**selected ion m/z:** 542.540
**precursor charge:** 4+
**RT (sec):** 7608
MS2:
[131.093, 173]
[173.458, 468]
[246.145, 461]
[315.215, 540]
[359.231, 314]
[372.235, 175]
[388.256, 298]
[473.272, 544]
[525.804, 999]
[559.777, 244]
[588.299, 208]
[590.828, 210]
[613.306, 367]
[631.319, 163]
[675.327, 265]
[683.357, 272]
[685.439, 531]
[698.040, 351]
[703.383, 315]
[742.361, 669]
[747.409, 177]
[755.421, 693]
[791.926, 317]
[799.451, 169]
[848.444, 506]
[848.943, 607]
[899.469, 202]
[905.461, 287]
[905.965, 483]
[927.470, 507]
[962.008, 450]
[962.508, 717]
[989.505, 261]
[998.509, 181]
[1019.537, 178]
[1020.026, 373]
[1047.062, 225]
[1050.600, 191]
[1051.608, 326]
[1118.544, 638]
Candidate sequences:
  LDLNDSKWEDIHVITGALK (prob. 0.99)
Chemical formula: C97H155N25O31 | Calculated monoisotopic mass: 2166.1321 Da | Intensity explained: 73% | Bond coverage: 13 of 18 | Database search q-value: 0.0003 | Taxon: Mus musculus | Measured neutral mass: 2166.131 Da
Identified fragments: z10++ 525.804, z17++ 13C 962.508, c12++ 742.361, c9+ 1118.544, c14++ 13C 848.943, c4+ 473.272, z3+ 315.215, z7+ 685.439, c16++ 927.470, c14++ 848.444, z16++ 13C 905.965, c2+ 246.145, z17++ 962.008, z10+H+ 1051.608, c3+ 359.231, y4+ 388.256, z16++ 905.461, z12++ 683.357, c6+ 675.327, c8+ 989.505, c9++ 559.777, c5+ 588.299, z10+ 1050.600, c18++ 1019.537, z13++ 747.409, z4+ 372.235, z1+ 131.093

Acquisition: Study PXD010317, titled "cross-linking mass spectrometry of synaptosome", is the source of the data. The sample originates from Mus musculus. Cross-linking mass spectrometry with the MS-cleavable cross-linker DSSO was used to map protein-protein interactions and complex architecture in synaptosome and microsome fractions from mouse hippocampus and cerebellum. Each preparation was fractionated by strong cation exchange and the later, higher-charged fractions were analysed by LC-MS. The proteins had been digested by trypsin. Precursors were fragmented using ETD; instrument: LTQ Orbitrap Elite.